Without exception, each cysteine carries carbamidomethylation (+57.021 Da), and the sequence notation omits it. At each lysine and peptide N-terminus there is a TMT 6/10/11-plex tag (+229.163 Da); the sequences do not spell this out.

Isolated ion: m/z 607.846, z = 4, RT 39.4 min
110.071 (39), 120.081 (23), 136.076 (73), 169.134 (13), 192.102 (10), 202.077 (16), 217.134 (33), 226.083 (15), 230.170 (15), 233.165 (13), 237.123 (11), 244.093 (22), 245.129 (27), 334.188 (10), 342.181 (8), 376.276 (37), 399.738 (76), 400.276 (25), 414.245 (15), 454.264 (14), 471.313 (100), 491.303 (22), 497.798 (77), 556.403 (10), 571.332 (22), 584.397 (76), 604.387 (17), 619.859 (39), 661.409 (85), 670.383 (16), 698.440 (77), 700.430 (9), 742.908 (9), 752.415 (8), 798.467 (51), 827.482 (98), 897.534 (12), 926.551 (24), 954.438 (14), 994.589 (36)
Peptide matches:
  GIAINEVYTPFPVHGLDK (0.99)
Calculated monoisotopic mass: 2427.3568 Da
Share of listed intensity explained: 91%
Backbone bonds with an ion: 16 of 17
Source protein: DUF3341 domain-containing protein (EG352_15720, A0A1Z3W6S6)
Precursor neutral mass: 2427.355 Da
Order not shown by the fragments: G1-I2
Explained peaks: y1 (376.28), y2 (491.30), y3 (604.39), y4 (661.41), y5 (798.47), y5²⁺ (399.74), y6 (897.53), y7 (994.59), y7²⁺ (497.80), y8²⁺ (571.33), y9²⁺ (619.86), y10²⁺ (670.38), b2 (400.28), b3 (471.31), b4 (584.40), b5 (698.44), b6 (827.48), b7 (926.55), y11-H2O²⁺ (742.91), a4 (556.40), int. PF-CO (217.13), int. NE-H2O (226.08), int. NE (244.09), int. PF (245.13), int. PVH (334.19), int. PFP (342.18), Imm-H (110.07), Imm-F (120.08), Imm-Y (136.08), cleaved tag (230.17)

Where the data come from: This one is from Chryseobacterium sp. P567. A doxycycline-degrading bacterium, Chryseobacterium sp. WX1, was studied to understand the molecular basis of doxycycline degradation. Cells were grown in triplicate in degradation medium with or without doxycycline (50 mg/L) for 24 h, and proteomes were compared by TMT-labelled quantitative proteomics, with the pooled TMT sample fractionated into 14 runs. The sample: strain: WX1; material: cells; time: 24 h; medium: doxycycline degradation medium. Proteins were proteolysed with trypsin. Instrument: Orbitrap Exploris 480 (fragmentation by HCD).